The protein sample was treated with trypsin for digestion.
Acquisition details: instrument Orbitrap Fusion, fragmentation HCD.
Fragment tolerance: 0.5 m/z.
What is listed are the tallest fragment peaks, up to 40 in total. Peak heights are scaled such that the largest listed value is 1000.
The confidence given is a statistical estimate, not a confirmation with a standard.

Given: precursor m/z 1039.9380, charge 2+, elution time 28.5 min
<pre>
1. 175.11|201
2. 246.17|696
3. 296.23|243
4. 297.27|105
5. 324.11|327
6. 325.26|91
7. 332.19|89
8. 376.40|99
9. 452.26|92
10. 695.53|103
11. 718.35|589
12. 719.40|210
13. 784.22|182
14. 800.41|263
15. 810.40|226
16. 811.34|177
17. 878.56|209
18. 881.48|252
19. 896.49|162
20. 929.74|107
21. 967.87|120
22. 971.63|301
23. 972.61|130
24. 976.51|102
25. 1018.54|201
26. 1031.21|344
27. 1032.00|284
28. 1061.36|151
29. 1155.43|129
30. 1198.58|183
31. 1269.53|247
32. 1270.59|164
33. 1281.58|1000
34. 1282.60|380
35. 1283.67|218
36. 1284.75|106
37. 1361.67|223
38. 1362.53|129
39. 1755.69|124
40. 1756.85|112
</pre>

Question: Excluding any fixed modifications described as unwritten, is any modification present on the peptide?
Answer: None.

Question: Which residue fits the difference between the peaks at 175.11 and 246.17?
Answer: For a gap of 71.06, the match is alanine (A), with residue mass 71.04.

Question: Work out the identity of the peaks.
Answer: 175.11: y1, 246.17: y2, 718.35: y6, 881.48: y7, 1018.54: y8, 1155.43: y9, 1269.53: y11, 1755.69: y16, 878.56: y16^2, 971.63: y17^2, 324.11: b2, 452.26: b4, 695.53: b6, 810.40: b7, 1061.36: b10, 1198.58: b11, 1361.67: b12, 296.23: a2, 896.49: a9, 1031.21: precursor-H2O^2, 719.40: y6 iso1, 1270.59: y11 iso1, 1362.53: b12 iso1, 1756.85: y16 iso1

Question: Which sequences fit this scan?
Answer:
#1 HWGAGWDGGHHYPEMDAR: 99%

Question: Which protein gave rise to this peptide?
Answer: Cdc42 effector protein 1 (CDC42EP1, Q00587), residues 320 to 337.